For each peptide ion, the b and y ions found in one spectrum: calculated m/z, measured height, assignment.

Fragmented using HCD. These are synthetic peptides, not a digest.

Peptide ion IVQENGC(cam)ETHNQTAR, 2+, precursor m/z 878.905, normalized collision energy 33
175.119 = 48% y1
213.160 = 52% b2
246.156 = 24% y2
341.218 = 64% b3
347.204 = 36% y3
470.261 = 18% b4
475.262 = 24% y4
587.257 = 15% y10++
589.305 = 88% y5
644.278 = 39% y11++
708.800 = 48% y12++
726.364 = 79% y6
772.829 = 82% y13++
822.363 = 61% y14++
827.412 = 88% y7
956.454 = 48% y8
1116.485 = 30% y9
1168.505 = 12% b10
1173.507 = 94% y10
1287.549 = 100% y11
1416.592 = 91% y12
1544.651 = 39% y13

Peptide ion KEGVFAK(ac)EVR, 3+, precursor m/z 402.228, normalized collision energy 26
175.119 = 23% y1
258.145 = 19% b2
274.187 = 51% y2
287.171 = 26% y4++
322.690 = 14% y5++
396.224 = 16% y6++
403.230 = 100% y3
414.235 = 50% b4
561.303 = 43% b5
573.336 = 99% y4
632.340 = 21% b6
644.373 = 63% y5
791.441 = 5% y6
802.446 = 5% b7

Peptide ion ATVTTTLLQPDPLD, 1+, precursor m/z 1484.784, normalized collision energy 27
344.182 = 24% y3
373.208 = 4% b4
459.209 = 2% y4
474.256 = 4% b5
556.261 = 100% y5
575.304 = 14% b6
684.320 = 72% y6
688.388 = 49% b7
797.404 = 26% y7
801.472 = 60% b8
910.488 = 13% y8
929.530 = 78% b9
1011.536 = 6% y9
1026.583 = 5% b10
1112.583 = 2% y10
1141.610 = 5% b11
1213.631 = 3% y11
1351.747 = 6% b13

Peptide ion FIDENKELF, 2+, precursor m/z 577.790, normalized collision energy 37
166.086 = 100% y1
261.160 = 23% b2
279.170 = 9% y2
376.187 = 12% b3
390.200 = 2% y6++
505.229 = 5% b4
536.308 = 16% y4
619.272 = 11% b5
650.351 = 8% y5
779.393 = 4% y6
876.410 = 20% b7
894.420 = 14% y7
989.494 = 3% b8
1007.504 = 2% y8